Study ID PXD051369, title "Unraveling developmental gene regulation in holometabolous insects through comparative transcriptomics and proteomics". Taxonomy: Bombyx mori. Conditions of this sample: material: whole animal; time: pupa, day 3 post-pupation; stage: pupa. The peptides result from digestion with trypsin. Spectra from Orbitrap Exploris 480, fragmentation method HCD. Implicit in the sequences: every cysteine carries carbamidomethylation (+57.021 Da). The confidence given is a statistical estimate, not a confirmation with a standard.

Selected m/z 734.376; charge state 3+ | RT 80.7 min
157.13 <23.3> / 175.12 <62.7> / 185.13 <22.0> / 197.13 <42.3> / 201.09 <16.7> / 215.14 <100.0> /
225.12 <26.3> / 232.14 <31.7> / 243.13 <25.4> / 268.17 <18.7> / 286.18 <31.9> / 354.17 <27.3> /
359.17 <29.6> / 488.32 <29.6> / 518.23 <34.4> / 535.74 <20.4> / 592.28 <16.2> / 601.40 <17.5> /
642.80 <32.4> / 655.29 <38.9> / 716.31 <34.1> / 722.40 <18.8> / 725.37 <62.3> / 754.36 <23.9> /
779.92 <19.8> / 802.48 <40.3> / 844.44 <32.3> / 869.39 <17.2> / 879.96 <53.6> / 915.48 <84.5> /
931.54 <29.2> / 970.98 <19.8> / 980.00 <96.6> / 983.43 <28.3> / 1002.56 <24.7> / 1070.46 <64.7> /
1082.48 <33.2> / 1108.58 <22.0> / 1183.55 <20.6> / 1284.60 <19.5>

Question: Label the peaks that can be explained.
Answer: y1 at 175.12, y4 at 488.32, y5 at 601.40, y7 at 802.48, y9 at 1002.56, y13²⁺ at 722.40, y14²⁺ at 779.92, y15²⁺ at 844.44, y16²⁺ at 879.96, y17²⁺ at 915.48, y18²⁺ at 980.00, b2 at 243.13, y18-H2O²⁺ at 970.98, b2-H2O at 225.12, b3-H2O at 354.17, b10-H2O at 1082.48, a2 at 215.14, internal EA at 201.09

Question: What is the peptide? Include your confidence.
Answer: ELEAAEDRADVAESNLSLIR [99%]